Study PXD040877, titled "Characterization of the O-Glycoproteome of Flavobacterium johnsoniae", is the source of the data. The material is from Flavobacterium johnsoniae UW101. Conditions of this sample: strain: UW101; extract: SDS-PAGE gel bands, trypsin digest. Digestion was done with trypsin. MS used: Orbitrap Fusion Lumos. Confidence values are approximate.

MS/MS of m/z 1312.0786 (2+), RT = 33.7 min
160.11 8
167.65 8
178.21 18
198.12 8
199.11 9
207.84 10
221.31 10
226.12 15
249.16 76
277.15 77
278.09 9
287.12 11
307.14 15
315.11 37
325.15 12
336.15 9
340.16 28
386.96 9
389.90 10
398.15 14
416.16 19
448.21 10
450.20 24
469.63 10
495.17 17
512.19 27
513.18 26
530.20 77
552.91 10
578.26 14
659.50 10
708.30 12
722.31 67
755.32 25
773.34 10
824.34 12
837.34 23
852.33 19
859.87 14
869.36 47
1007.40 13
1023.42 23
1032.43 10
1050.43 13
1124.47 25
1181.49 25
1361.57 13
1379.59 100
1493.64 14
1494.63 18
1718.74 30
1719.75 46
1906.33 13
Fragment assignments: internal PQ-CO (198.12), internal PT (199.11), internal PQ (226.12), a2 (249.16), b2 (277.15), internal PGC[+57.0215] (315.11), internal NPQ (340.16), internal PGC[+57.0215]T (416.16), y3 (450.20), internal PGC[+57.0215]TN (530.20), y5 (578.26), y7 (722.31), y8 (837.34), y16^2 (859.87), y9 (1023.42), y10 (1124.47), y11 (1181.49), y13-H2O (1361.57), y13 (1379.59), y14 (1493.64), y14 13C (1494.63), y16 (1718.74), y16 13C (1719.75)
Ranked matches:
1) YIVPGC[+57.0215]TNPQNPTGTWDGSGAC[+57.0215]E[+14.0157]K (0.40)
Observed mass: 2622.143 Da